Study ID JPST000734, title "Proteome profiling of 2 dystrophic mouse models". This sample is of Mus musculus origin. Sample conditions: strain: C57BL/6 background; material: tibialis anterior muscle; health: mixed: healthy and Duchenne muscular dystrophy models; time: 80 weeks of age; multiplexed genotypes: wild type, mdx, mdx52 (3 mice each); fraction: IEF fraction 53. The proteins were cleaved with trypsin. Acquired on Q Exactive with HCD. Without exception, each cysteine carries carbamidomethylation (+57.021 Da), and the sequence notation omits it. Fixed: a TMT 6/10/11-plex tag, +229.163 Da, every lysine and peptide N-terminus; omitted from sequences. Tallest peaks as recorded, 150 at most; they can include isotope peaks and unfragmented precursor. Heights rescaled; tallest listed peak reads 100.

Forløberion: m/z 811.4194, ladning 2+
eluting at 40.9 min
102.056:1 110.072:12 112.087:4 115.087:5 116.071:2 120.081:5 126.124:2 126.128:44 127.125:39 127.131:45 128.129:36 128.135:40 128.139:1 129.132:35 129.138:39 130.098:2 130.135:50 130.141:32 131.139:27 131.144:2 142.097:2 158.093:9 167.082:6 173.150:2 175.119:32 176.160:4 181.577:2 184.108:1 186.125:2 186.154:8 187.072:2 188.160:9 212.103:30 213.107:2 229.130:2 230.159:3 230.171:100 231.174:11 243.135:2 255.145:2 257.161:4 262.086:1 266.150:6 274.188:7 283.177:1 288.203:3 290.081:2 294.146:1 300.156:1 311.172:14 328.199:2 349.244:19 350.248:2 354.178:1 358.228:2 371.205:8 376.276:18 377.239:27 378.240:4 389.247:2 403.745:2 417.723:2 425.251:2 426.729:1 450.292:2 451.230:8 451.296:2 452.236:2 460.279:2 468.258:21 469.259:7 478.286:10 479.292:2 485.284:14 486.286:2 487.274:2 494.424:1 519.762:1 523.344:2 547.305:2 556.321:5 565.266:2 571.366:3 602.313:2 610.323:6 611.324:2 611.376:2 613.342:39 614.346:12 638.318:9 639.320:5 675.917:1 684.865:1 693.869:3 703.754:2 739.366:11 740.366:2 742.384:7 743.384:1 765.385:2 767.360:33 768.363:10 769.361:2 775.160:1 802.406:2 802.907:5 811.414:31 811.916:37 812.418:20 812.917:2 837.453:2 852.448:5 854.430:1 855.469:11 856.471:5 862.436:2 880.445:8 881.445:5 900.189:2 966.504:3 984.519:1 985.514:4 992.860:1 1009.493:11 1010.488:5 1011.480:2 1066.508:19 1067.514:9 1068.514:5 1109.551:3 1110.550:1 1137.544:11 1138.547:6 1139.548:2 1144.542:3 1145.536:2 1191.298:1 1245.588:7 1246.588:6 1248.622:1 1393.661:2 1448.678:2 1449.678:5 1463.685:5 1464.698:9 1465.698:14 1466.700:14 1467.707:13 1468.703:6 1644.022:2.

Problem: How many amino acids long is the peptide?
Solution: 12 residues in total.

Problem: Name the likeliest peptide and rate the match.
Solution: FTCEIQ[Deamidated]GAPNVR
Match confidence: secure

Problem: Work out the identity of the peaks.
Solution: imm. E at 102.056; imm. R-NH3 at 112.087; imm. F at 120.081; reporter at 126.124; reporter at 126.128; reporter at 127.125; reporter at 127.131; reporter at 128.129; reporter at 128.135; reporter at 128.139; reporter at 129.132; reporter at 129.138; reporter at 130.135; reporter at 130.141; reporter at 131.139; reporter at 131.144; y1-NH3 at 158.093; y1 at 175.119; internal PN-CO at 184.108; internal Q[Deamidated]G at 187.072; internal PN at 212.103; internal PN M+1 at 213.107; intact tag at 230.171; intact tag M+1 at 231.174; internal EI at 243.135; y2-NH3 at 257.161; internal TC at 262.086; y2 at 274.188; internal CE at 290.081; internal IQ[Deamidated]G at 300.156; internal PNV at 311.172; a1 at 349.244; a1 M+1 at 350.248; y3-NH3 at 371.205; b1 at 377.239; b1 M+1 at 378.240; a2 at 450.292; b2-H2O at 460.279; y4-NH3 at 468.258; y4-NH3 M+1 at 469.259; b2 at 478.286; b2 M+1 at 479.292; y4 at 485.284; y4 M+1 at 486.286; y5 at 556.321; a3 at 610.323; a3 M+1 at 611.324; y6 at 613.342; y6 M+1 at 614.346; b3 at 638.318; b3 M+1 at 639.320; a4 at 739.366; a4 M+1 at 740.366; y7 at 742.384; y7 M+1 at 743.384; b4 at 767.360; b4 M+1 at 768.363; b4 M+2 at 769.361; parent-H2O^2+ at 802.406; parent-NH3^2+ at 802.907; parent^2+ at 811.414; parent^2+ M+1 at 811.916; parent^2+ M+2 at 812.418; parent^2+ M+3 at 812.917; a5 at 852.448; y8 at 855.469; y8 M+1 at 856.471; b5-H2O at 862.436; b5 at 880.445; b5 M+1 at 881.445; y9-H2O at 966.504; y9 at 984.519; b6 at 1009.493; b7 at 1066.508; b7 M+1 at 1067.514; b7 M+2 at 1068.514; a8 at 1109.551; a8 M+1 at 1110.550; b8 at 1137.544; b8 M+1 at 1138.547; b8 M+2 at 1139.548; y10 at 1144.542; y10 M+1 at 1145.536; y11 at 1245.588; y11 M+1 at 1246.588

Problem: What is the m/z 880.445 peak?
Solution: The signal at m/z 880.445 is annotated b5: the first 5 residues (FTCEI), charge 1+.

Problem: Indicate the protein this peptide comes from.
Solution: Titin (Ttn, A2ASS6), residues 4363 to 4374.

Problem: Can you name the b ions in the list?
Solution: b1, b2, b3, b4, b5, b6, b7 and b8.

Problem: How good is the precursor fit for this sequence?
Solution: Compared with the calculated m/z (811.4139), the error amounts to +6.8 ppm.